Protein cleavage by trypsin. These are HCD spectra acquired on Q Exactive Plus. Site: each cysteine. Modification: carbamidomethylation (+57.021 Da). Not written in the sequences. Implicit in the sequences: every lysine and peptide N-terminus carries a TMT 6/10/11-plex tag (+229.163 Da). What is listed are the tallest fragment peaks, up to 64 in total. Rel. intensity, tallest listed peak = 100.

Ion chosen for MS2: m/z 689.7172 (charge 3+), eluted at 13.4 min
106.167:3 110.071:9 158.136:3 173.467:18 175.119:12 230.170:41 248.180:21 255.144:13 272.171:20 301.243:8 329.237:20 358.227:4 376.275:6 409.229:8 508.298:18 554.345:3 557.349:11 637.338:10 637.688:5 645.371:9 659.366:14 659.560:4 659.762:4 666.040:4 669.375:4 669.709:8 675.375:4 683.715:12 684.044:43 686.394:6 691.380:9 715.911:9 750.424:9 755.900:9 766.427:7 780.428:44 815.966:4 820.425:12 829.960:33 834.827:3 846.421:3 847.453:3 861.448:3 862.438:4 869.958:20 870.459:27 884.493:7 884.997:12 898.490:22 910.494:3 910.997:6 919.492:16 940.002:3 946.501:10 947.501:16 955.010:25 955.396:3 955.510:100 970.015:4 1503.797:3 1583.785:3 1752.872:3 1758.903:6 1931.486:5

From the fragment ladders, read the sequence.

The precursor appears at m/z 689.7172 with charge 3+; its neutral mass is 2066.130 Da.

Stepping through the y ions from the C-terminus, beginning from water plus a proton (19.018):
y1 175.119: +156.101 = R
y2 272.171: +97.052 = P
y3 409.229: +137.058 = H
y4 508.298: +99.069 = V
y5 637.338: +129.040 = E
y6 750.424: +113.086 = L/I
Remainder from the last y ion to MH+: 1316.71 = a gap, not read here

b ions: N-terminus first, starting mass one proton (1.007):
b1 329.237: +328.230 = V with the terminal +229.16
b3 557.349: +228.112 = a gap that fits D + L/I, or E + V, or M + P (order open)
b4 686.394: +129.045 = E
b5 846.421: +160.027 = C(+57.02)

From b 846.421, y 750.424 and the neutral mass: 471.30 = a gap that fits K(+229.16) + N (order open)

The steps fix V{228.112}EC{471.30}LEVHPR, where a mass stands for residues that they leave open. Leu and Ile weigh the same, so both are written L.

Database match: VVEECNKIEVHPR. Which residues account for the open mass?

228.112 Da is VE, whose residues add up to 228.111.
471.30 Da is NK(tmt), whose residues add up to 471.301.
Calculated mass 2066.135 Da; observed 2066.130 Da.

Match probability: 99%
Fragment matches: {"110.071": "imm H", "175.119": "y1", "230.170": "cleaved tag", "255.144": "y2-NH3", "272.171": "y2", "301.243": "a1", "329.237": "b1", "409.229": "y3", "508.298": "y4", "554.345": "y7^2", "557.349": "b3", "637.338": "y5", "659.366": "b7^2", "683.715": "parent-H2O^3", "684.044": "parent-NH3^3", "686.394": "b4", "691.380": "y9^2", "715.911": "b8^2", "750.424": "y6", "755.900": "y10^2", "780.428": "b9^2", "820.425": "y11^2", "829.960": "b10^2", "846.421": "b5", "861.448": "y12-NH3^2", "869.958": "y12^2", "870.459": "y12^2+i", "898.490": "b11^2"}